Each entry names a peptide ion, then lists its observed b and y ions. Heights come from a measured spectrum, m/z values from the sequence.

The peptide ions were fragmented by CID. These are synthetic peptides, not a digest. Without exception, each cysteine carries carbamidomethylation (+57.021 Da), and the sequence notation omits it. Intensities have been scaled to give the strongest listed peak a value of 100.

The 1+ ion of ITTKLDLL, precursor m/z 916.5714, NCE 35
444.282,5 (b4)
557.366,15 (b5)
601.392,5 (y5)
672.393,33 (b6)
702.440,11 (y6)
785.477,100 (b7)
803.487,6 (y7)

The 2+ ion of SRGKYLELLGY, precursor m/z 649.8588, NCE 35
239.103,6 (y2)
244.140,3 (b2)
352.187,6 (y3)
353.206,7 (b6²⁺)
417.727,9 (b7²⁺)
429.257,11 (b4)
465.271,17 (y4)
474.269,41 (b8²⁺)
499.781,3 (y8²⁺)
528.292,2 (y9²⁺)
530.811,100 (b9²⁺)
559.322,26 (b10²⁺)
592.320,9 (b5)
594.313,3 (y5)
705.404,24 (b6)
707.397,2 (y6)
834.447,31 (b7)
870.461,1 (y7)
947.531,36 (b8)
1055.577,2 (y9)
1060.615,7 (b9)
1117.636,1 (b10)

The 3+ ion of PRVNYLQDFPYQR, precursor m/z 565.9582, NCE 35
175.119,6 (y1)
233.624,4 (y3²⁺)
254.161,3 (b2)
282.150,29 (y4²⁺)
303.178,7 (y2)
315.672,3 (b5²⁺)
353.230,1 (b3)
355.685,17 (y5²⁺)
372.214,26 (b6²⁺)
413.198,11 (y6²⁺)
436.243,56 (b7²⁺)
466.241,17 (y3)
467.272,10 (b4)
477.227,25 (y7²⁺)
493.756,100 (b8²⁺)
533.769,6 (y8²⁺)
563.294,5 (y4)
615.301,6 (y9²⁺)
630.336,29 (b5)
697.349,1 (b11²⁺)
710.362,38 (y5)
743.420,30 (b6)
761.378,15 (b12²⁺)
825.389,63 (y6)
871.478,13 (b7)
953.448,28 (y7)
986.505,12 (b8)
1133.574,10 (b9)

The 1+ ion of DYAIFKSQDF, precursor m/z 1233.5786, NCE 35
350.135,4 (b3)
463.219,12 (b4)
610.287,20 (b5)
624.299,22 (y5)
738.382,5 (b6)
771.367,46 (y6)
825.414,30 (b7)
884.451,17 (y7)
953.473,37 (b8)
955.488,13 (y8)
1068.500,100 (b9)
1118.552,44 (y9)

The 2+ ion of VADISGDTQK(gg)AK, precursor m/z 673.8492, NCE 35
218.150,3 (y2)
286.140,33 (b3)
399.224,10 (b4)
460.288,12 (y3)
474.741,10 (y8²⁺)
486.256,9 (b5)
531.283,16 (y9²⁺)
543.277,3 (b6)
588.346,39 (y4)
600.796,1 (b11²⁺)
624.315,15 (y11²⁺)
658.304,7 (b7)
689.394,21 (y5)
759.352,3 (b8)
804.421,12 (y6)
861.442,63 (y7)
887.411,3 (b9)
948.474,100 (y8)
1061.559,10 (y9)
1129.548,7 (b10)
1176.585,6 (y10)
1200.585,8 (b11)